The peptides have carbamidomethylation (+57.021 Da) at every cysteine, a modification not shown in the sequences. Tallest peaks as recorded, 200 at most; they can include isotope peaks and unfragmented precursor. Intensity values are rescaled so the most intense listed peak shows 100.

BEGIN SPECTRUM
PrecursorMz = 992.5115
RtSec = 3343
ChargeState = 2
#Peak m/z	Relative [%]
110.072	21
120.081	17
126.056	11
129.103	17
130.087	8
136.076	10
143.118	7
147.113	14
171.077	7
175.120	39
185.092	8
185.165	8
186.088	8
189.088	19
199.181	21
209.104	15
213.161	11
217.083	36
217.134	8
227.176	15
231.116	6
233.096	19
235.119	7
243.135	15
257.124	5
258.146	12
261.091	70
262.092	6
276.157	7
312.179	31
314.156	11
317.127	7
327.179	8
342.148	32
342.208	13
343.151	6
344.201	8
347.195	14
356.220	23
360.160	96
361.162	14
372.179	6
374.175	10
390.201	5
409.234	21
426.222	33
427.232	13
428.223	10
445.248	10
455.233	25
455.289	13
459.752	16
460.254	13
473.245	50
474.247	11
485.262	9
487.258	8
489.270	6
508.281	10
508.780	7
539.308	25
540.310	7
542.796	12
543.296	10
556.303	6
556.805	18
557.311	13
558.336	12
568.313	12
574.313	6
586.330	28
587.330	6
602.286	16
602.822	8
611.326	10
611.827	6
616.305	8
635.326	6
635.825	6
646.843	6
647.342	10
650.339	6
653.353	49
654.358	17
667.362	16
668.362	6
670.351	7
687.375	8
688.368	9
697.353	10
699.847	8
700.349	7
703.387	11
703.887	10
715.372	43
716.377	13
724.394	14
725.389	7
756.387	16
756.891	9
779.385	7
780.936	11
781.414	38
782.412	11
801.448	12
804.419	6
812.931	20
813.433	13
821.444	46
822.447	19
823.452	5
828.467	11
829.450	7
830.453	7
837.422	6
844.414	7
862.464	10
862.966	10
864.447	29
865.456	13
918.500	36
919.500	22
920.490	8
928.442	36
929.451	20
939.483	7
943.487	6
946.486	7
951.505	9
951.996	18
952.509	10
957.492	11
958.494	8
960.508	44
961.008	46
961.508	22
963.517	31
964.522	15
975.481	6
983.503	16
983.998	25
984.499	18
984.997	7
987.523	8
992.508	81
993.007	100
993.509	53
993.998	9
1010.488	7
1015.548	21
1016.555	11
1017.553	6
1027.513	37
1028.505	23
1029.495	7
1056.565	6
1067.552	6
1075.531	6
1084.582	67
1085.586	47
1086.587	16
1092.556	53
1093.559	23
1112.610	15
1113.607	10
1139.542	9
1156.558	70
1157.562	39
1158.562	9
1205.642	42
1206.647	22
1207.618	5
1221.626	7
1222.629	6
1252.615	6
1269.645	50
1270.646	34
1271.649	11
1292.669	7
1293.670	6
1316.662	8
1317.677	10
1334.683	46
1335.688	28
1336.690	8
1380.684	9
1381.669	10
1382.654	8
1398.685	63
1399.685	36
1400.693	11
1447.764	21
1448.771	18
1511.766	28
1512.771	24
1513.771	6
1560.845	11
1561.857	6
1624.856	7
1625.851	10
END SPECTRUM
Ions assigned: 175.120 is y1; 312.179 is y2; 426.222 is y3; 539.308 is y4; 667.362 is y5; 781.414 is y6; 928.442 is y7; 1027.513 is y8; 1156.558 is y9; 1269.645 is y10; 635.326 is y10^2; 1398.685 is y11; 699.847 is y11^2; 1511.766 is y12; 756.387 is y12^2; 1624.856 is y13; 812.931 is y13^2; 862.464 is y14^2; 261.091 is b2; 360.160 is b3; 473.245 is b4; 586.330 is b5; 715.372 is b6; 957.492 is b8; 1056.565 is b9; 650.339 is y5-17; 864.447 is y7-64; 963.517 is y8-64; 1010.488 is y8-17; 1092.556 is y9-64; 1205.642 is y10-64; 1252.615 is y10-17; 1334.683 is y11-64; 1380.684 is y11-18; 1381.669 is y11-17; 1447.764 is y12-64; 724.394 is y12-64^2; 1560.845 is y13-64; 780.936 is y13-64^2; 804.419 is y13-17^2; 342.148 is b3-18; 455.233 is b4-18; 568.313 is b5-18; 939.483 is b8-18; 233.096 is a2; 445.248 is a4; 558.336 is a5; 687.375 is a6; 960.508 is parent-64^2; 983.503 is parent-18^2; 983.998 is parent-17^2; 992.508 is parent^2; 185.165 is int VL-28; 199.181 is int LL-28; 213.161 is int VL; 227.176 is int LL; 231.116 is int MV; 243.135 is int LE; 344.201 is int MVL; 356.220 is int LLE; 372.179 is int EIE; 455.289 is int VLLE; 485.262 is int LEIE; 110.072 is Imm-H; 343.151 is b3-18+i; 361.162 is b3+i; 474.247 is b4+i; 540.310 is y4+i; 587.330 is b5+i; 635.825 is y10^2+i; 668.362 is y5+i; 700.349 is y11^2+i; 716.377 is b6+i; 756.891 is y12^2+i; 782.412 is y6+i; 813.433 is y13^2+i; 862.966 is y14^2+i; 865.456 is y7-64+i; 929.451 is y7+i; 958.494 is b8+i; 961.008 is parent-64^2+i; 961.508 is parent-64^2+2i; 964.522 is y8-64+i; 984.499 is parent-17^2+i; 984.997 is parent-17^2+2i; 993.007 is parent^2+i; 993.509 is parent^2+2i; 1093.559 is y9-64+i; 1157.562 is y9+i; 1158.562 is y9+2i; 1206.647 is y10-64+i; 1270.646 is y10+i; 1271.649 is y10+2i; 1335.688 is y11-64+i; 1336.690 is y11-64+2i; 1399.685 is y11+i; 1400.693 is y11+2i; 1448.771 is y12-64+i; 1512.771 is y12+i; 1513.771 is y12+2i; 1561.857 is y13-64+i; 1625.851 is y13+i
Proposed peptide: EMVLLEIEVM(+15.99)NQLNHR
Posterior probability: 0.99
Modifications: oxidation on M10; Bond coverage: 14 of 15; Taxon: Homo sapiens

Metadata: Material from Homo sapiens was analysed. Cleavage enzyme: trypsin. Fragmentation was done with HCD.